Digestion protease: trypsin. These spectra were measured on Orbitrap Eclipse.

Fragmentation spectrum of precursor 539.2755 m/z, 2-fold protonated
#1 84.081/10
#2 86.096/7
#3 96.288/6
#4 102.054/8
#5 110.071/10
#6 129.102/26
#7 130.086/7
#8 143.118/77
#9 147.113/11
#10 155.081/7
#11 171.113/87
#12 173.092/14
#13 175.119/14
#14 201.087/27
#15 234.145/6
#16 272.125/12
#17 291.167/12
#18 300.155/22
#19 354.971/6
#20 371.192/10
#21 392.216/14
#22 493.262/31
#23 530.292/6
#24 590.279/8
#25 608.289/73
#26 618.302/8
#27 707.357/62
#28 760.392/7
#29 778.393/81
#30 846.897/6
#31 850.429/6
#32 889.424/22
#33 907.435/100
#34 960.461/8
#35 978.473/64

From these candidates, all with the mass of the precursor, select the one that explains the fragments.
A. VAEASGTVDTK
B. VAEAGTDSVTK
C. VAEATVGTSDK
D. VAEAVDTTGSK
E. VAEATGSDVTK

Best fit: D

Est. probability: 99%
Assigned peaks: 907.435 is y9, 171.113 is b2, 778.393 is y8, 143.118 is a2, 608.289 is y6, 978.473 is y10, 707.357 is y7, 493.262 is y5, 201.087 is AE internal, 129.102 is y1-H2O, 300.155 is b3, 889.424 is y9-H2O, 173.092 is AE-CO internal, 392.216 is y4, 272.125 is AEA internal, 291.167 is y3, 147.113 is y1, 371.192 is b4, 84.081 is Imm-K-NH3, 960.461 is y10-H2O, 102.054 is Imm-E, 590.279 is y6-H2O, 130.086 is y1-NH3, 234.145 is y2